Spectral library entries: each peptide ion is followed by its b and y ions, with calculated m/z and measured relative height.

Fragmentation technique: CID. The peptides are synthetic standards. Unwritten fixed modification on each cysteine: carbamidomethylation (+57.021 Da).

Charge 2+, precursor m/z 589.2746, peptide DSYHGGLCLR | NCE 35
<peaks>
- 675.361,100 <y6>
- 406.713,66 <y7 2+>
- 531.761,33 <y9 2+>
- 812.420,21 <y7>
- 618.339,19 <y5>
- 503.188,18 <b4>
- 488.245,12 <y8 2+>
- 560.210,7 <b5>
- 448.234,6 <y3>
- 561.318,5 <y4>
- 730.315,4 <b7>
- 1003.430,3 <b9>
- 617.231,2 <b6>
- 890.346,2 <b8>
- 975.483,2 <y8>
- 288.203,1 <y2>
- 175.119,1 <y1>
- 445.677,1 <b8 2+>
- 365.661,1 <b7 2+>
- 203.066,1 <b2>
- 366.130,1 <b3>
- 338.184,1 <y6 2+>
- 1062.515,1 <y9>
- 309.119,1 <b6 2+>
- 309.673,1 <y5 2+>
</peaks>

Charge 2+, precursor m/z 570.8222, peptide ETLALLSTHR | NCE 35
<peaks>
- 613.342,100 <y5>
- 500.258,99 <y4>
- 726.426,64 <y6>
- 797.463,41 <y7>
- 455.777,37 <y8 2+>
- 413.226,23 <y3>
- 528.303,16 <b5>
- 415.219,13 <b4>
- 910.547,11 <y8>
- 641.387,10 <b6>
- 399.235,9 <y7 2+>
- 312.178,8 <y2>
- 344.182,8 <b3>
- 506.301,7 <y9 2+>
- 966.525,6 <b9>
- 363.716,4 <y6 2+>
- 175.119,4 <y1>
- 231.098,3 <b2>
- 728.419,3 <b7>
- 307.174,1 <y5 2+>
- 829.467,1 <b8>
- 1011.595,1 <y9>
</peaks>

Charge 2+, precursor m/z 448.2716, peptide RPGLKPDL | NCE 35
<peaks>
- 382.724,100 <b7 2+>
- 552.362,60 <b5>
- 344.182,37 <y3>
- 424.267,14 <b4>
- 325.211,14 <b6 2+>
- 254.161,8 <b2>
- 739.435,6 <y7>
- 472.277,4 <y4>
- 642.382,3 <y6>
- 764.441,3 <b7>
- 247.129,3 <y2>
- 311.183,3 <b3>
- 370.221,2 <y7 2+>
- 649.414,1 <b6>
- 132.102,1 <y1>
- 585.361,1 <y5>
- 276.684,1 <b5 2+>
- 293.184,1 <y5 2+>
</peaks>

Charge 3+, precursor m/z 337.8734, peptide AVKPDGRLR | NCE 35
<peaks>
- 251.166,100 <y4 2+>
- 357.206,71 <y6 2+>
- 421.254,48 <y7 2+>
- 308.680,43 <y5 2+>
- 511.287,22 <b5>
- 171.113,10 <b2>
- 299.208,8 <b3>
- 175.119,7 <y1>
- 470.788,6 <y8 2+>
- 616.353,5 <y5>
- 501.326,4 <y4>
- 288.203,3 <y2>
- 444.304,2 <y3>
- 419.251,2 <b8 2+>
- 362.709,2 <b7 2+>
- 222.656,1 <y3 2+>
- 256.147,1 <b5 2+>
- 284.658,1 <b6 2+>
- 713.405,1 <y6>
- 568.309,1 <b6>
- 724.410,1 <b7>
- 150.108,1 <b3 2+>
</peaks>

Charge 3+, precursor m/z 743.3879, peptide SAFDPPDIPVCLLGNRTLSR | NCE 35
<peaks>
- 904.496,100 <y16 2+>
- 962.009,31 <y17 2+>
- 855.970,16 <y15 2+>
- 421.172,11 <b4>
- 693.388,3 <y12 2+>
- 306.145,2 <b3>
- 518.225,2 <b5>
- 807.443,1 <y14 2+>
- 749.930,1 <y13 2+>
- 843.388,1 <b8>
- 375.235,1 <y3>
- 730.304,1 <b7>
- 262.151,1 <y2>
- 595.327,1 <y10 2+>
- 476.283,1 <y4>
- 927.464,1 <b17 2+>
- 515.312,1 <y9 2+>
- 803.448,1 <y7>
- 1029.616,1 <y9>
- 916.532,1 <y8>
- 1039.510,1 <b10>
- 1312.624,1 <b12>
- 1189.647,1 <y10>
- 458.770,1 <y8 2+>
- 615.277,1 <b6>
- 1288.715,1 <y11>
- 632.384,1 <y5>
- 1027.522,1 <b19 2+>
- 1482.730,1 <b14>
- 644.861,1 <y11 2+>
- 373.717,1 <y6 2+>
- 402.228,1 <y7 2+>
- 316.696,1 <y5 2+>
- 746.427,1 <y6>
- 1385.768,1 <y12>
</peaks>

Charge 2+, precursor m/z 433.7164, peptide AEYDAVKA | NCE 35
<peaks>
- 666.346,100 <y6>
- 201.087,41 <b2>
- 649.283,31 <b6>
- 218.150,15 <y2>
- 503.282,14 <y5>
- 389.193,14 <b7 2+>
- 777.378,7 <b7>
- 364.150,6 <b3>
- 388.255,6 <y4>
- 333.676,5 <y6 2+>
- 317.218,5 <y3>
- 550.214,4 <b5>
- 479.177,4 <b4>
- 398.198,2 <y7 2+>
- 795.388,2 <y7>
- 252.145,1 <y5 2+>
</peaks>

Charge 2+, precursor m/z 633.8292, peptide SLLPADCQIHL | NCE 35
<peaks>
- 477.229,100 <y8 2+>
- 953.451,48 <y8>
- 533.771,36 <y9 2+>
- 314.207,9 <b3>
- 269.161,5 <y2>
- 201.123,5 <b2>
- 785.361,3 <y6>
- 670.334,2 <y5>
- 568.282,2 <b10 2+>
- 856.398,2 <y7>
- 1066.535,2 <y9>
- 998.498,1 <b9>
- 597.324,1 <b6>
- 482.297,1 <b5>
- 510.303,1 <y4>
- 382.245,1 <y3>
- 590.313,1 <y10 2+>
- 757.355,1 <b7>
- 885.413,1 <b8>
- 393.184,1 <y6 2+>
- 428.703,1 <y7 2+>
- 1135.556,1 <b10>
</peaks>

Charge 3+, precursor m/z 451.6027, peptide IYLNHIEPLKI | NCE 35
<peaks>
- 538.827,100 <y9 2+>
- 620.358,27 <y10 2+>
- 277.155,12 <b2>
- 482.285,7 <y8 2+>
- 470.334,5 <y4>
- 442.237,3 <b7 2+>
- 425.263,3 <y7 2+>
- 599.376,2 <y5>
- 611.353,2 <b10 2+>
- 641.341,1 <b5>
- 390.239,1 <b3>
- 712.460,1 <y6>
- 260.197,1 <y2>
- 356.734,1 <y6 2+>
- 547.306,1 <b9 2+>
- 980.520,1 <b8>
- 235.670,1 <y4 2+>
- 377.716,1 <b6 2+>
- 883.467,1 <b7>
- 849.519,1 <y7>
- 321.174,1 <b5 2+>
- 490.764,1 <b8 2+>
- 1093.604,1 <b9>
- 132.102,1 <y1>
- 373.281,1 <y3>
- 504.282,1 <b4>
- 963.562,1 <y8>
- 754.425,1 <b6>
- 300.192,1 <y5 2+>
- 1076.646,1 <y9>
- 187.144,1 <y3 2+>
</peaks>

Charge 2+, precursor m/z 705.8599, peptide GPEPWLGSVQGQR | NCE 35
<peaks>
- 564.301,100 <y10 2+>
- 731.379,68 <y7>
- 1127.596,47 <y10>
- 680.340,32 <b6>
- 844.464,20 <y8>
- 284.124,16 <b3>
- 488.258,12 <y4>
- 674.358,12 <y6>
- 360.199,9 <y3>
- 567.256,7 <b5>
- 1030.543,5 <y9>
- 587.326,5 <y5>
- 737.362,5 <b7>
- 923.462,5 <b9>
- 1051.521,4 <b10>
- 628.823,4 <y11 2+>
- 1256.638,3 <y11>
- 677.349,2 <y12 2+>
- 1236.601,2 <b12>
- 515.775,2 <y9 2+>
- 824.394,2 <b8>
- 1108.542,1 <b11>
- 381.177,1 <b4>
- 303.178,1 <y2>
- 422.735,1 <y8 2+>
- 337.683,1 <y6 2+>
</peaks>

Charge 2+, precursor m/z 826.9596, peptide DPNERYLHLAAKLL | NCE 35
<peaks>
- 769.446,100 <y13 2+>
- 761.412,34 <b13 2+>
- 704.870,16 <b12 2+>
- 640.823,13 <b11 2+>
- 605.304,6 <b10 2+>
- 1138.564,4 <b9>
- 1209.601,4 <b10>
- 327.130,3 <b3>
- 765.498,3 <y7>
- 1025.480,3 <b8>
- 569.786,3 <b9 2+>
- 1280.638,2 <b11>
- 888.421,2 <b7>
- 513.244,2 <b8 2+>
- 373.281,2 <y3>
- 515.355,2 <y5>
- 444.318,2 <y4>
- 720.920,2 <y12 2+>
- 775.337,2 <b6>
- 599.377,1 <y10 2+>
- 521.326,1 <y9 2+>
- 628.439,1 <y6>
- 612.274,1 <b5>
- 456.173,1 <b4>
- 1197.747,1 <y10>
- 878.582,1 <y8>
- 1041.646,1 <y9>
- 383.253,1 <y7 2+>
- 1326.789,1 <y11>
- 245.186,1 <y2>
- 1408.733,1 <b12>
</peaks>

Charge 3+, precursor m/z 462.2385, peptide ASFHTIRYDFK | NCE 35
<peaks>
- 546.267,100 <b9 2+>
- 294.181,35 <y2>
- 613.819,18 <y9 2+>
- 540.285,8 <y8 2+>
- 657.336,6 <b6>
- 619.801,5 <b10 2+>
- 407.222,2 <b7 2+>
- 471.756,1 <y7 2+>
- 443.204,1 <b4>
- 159.076,1 <b2>
- 544.251,1 <b5>
- 147.113,1 <y1>
- 421.232,1 <y6 2+>
- 364.690,1 <y5 2+>
- 488.754,1 <b8 2+>
- 572.271,1 <y4>
- 942.504,1 <y7>
- 1091.527,1 <b9>
- 841.457,1 <y6>
- 205.108,1 <y3 2+>
- 306.145,1 <b3>
- 813.437,1 <b7>
- 272.629,1 <b5 2+>
</peaks>

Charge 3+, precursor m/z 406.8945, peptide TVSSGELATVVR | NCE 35
<peaks>
- 201.123,100 <b2>
- 509.780,29 <y10 2+>
- 561.251,26 <b6>
- 474.303,23 <y4>
- 373.256,16 <y3>
- 394.237,12 <y7 2+>
- 274.187,7 <y2>
- 375.187,7 <b4>
- 175.119,7 <y1>
- 545.341,7 <y5>
- 288.155,5 <b3>
- 674.336,4 <b7>
- 187.132,4 <y3 2+>
- 273.174,3 <y5 2+>
- 329.716,2 <y6 2+>
- 237.655,2 <y4 2+>
- 559.314,2 <y11 2+>
- 432.209,1 <b5>
- 658.425,1 <y6>
- 466.264,1 <y9 2+>
- 745.373,1 <b8>
- 844.489,1 <y8>
- 846.420,1 <b9>
- 945.489,1 <b10>
- 787.467,1 <y7>
</peaks>

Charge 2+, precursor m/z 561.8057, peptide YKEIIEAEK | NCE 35
<peaks>
- 831.446,100 <y7>
- 702.403,32 <y6>
- 589.319,22 <y5>
- 292.166,20 <b2>
- 480.274,19 <y8 2+>
- 421.208,15 <b3>
- 476.235,12 <y4>
- 347.193,9 <y3>
- 534.292,9 <b4>
- 976.499,8 <b8>
- 647.376,7 <b5>
- 776.419,6 <b6>
- 847.456,4 <b7>
- 959.541,3 <y8>
- 276.155,2 <y2>
- 388.713,1 <b6 2+>
- 488.753,1 <b8 2+>
- 424.232,1 <b7 2+>
- 416.227,1 <y7 2+>
- 238.621,1 <y4 2+>
- 324.192,1 <b5 2+>
- 295.163,1 <y5 2+>
</peaks>